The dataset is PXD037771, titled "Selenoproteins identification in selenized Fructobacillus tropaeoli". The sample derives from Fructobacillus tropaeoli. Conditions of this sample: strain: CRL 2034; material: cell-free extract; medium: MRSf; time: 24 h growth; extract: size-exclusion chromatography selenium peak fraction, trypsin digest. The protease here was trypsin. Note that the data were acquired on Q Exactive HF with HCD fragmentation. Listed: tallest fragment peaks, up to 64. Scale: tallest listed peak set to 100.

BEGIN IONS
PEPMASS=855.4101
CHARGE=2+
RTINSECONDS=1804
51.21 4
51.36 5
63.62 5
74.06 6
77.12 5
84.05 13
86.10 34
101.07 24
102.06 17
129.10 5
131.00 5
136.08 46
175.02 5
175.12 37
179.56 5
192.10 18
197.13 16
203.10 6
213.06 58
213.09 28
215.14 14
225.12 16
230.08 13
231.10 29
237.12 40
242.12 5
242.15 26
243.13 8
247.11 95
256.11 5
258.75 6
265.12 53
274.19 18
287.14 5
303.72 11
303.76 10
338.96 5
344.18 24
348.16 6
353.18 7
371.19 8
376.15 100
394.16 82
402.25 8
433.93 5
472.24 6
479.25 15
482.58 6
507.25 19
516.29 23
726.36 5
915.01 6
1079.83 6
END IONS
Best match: YTELQGTSGQENQVR - 0.99
Modifications: none
Formula: C70H112N22O28
Theoretical neutral mass: 1708.8016 Da
Precursor error: +2.3 ppm
Bonds covered: 7 of 14
Residues whose order the peaks leave open: Y1-T2, Q5-E11
Interpreted peaks: Imm-T (74.06), Imm-E-18 (84.05), Imm-L/I (86.10), Imm-Q (101.07), Imm-E (102.06), Imm-Y (136.08), y1 (175.12), TE-28 internal (203.10), TE-18 internal (213.09), EL-28 internal (215.14), EL-18 internal (225.12), TE internal (231.10), a2 (237.12), LQ internal (242.15), EL internal (243.13), b2-18 (247.11), b2 (265.12), y2 (274.19), QGT internal (287.14), TEL internal (344.18), ELQ-18 internal (353.18), ELQ internal (371.19), b3-18 (376.15), b3 (394.16), y3 (402.25), a4 (479.25), b4 (507.25), y4 (516.29)